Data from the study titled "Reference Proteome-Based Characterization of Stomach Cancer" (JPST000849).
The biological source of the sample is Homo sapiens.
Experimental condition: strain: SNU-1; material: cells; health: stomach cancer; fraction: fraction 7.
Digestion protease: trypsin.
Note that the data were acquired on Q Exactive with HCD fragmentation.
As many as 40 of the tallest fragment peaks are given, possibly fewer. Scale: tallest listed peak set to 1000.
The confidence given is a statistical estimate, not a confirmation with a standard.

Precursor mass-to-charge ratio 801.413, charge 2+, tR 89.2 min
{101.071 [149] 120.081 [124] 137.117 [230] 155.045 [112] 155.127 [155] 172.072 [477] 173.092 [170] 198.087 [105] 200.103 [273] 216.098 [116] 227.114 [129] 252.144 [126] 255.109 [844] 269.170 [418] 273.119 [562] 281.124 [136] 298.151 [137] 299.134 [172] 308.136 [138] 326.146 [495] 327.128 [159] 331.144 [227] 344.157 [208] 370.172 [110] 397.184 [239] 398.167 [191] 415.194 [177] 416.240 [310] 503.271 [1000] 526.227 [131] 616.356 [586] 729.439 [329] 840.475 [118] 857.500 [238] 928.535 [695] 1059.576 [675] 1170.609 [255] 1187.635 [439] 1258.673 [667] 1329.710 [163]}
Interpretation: GNTAAQMAQILSFNK[Label:13C(6)15N(2)] (prob. 0.99)
Calculated mass: 1600.8123 Da
Intensity explained: 93%
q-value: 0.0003
Protein match: Serpin B6 (SERPINB6, P35237)
Protein's organism: Homo sapiens
Measured neutral mass: 1600.811 Da
Order taken from the database: G1-N2
What each peak is:
101.07	imm(Q)
120.08	imm(F)
137.12	y_1-H2O
155.05	b_2-NH3
155.13	y_1
172.07	b_2
173.09	TA internal
198.09	NT-H2O internal
200.10	AQ internal
216.10	NT internal
252.14	y_2-NH3
255.11	b_3-H2O
269.17	y_2
273.12	b_3
326.15	b_4-H2O
327.13	b_4-NH3
331.14	AQM internal
344.16	b_4
397.18	b_5-H2O
398.17	b_5-NH3
415.19	b_5
416.24	y_3
503.27	y_4
526.23	b_6-NH3
616.36	y_5
729.44	y_6
840.48	y_7-NH3
857.50	y_7
928.54	y_8
1059.58	y_9
1170.61	y_10-NH3
1187.64	y_10
1258.67	y_11
1329.71	y_12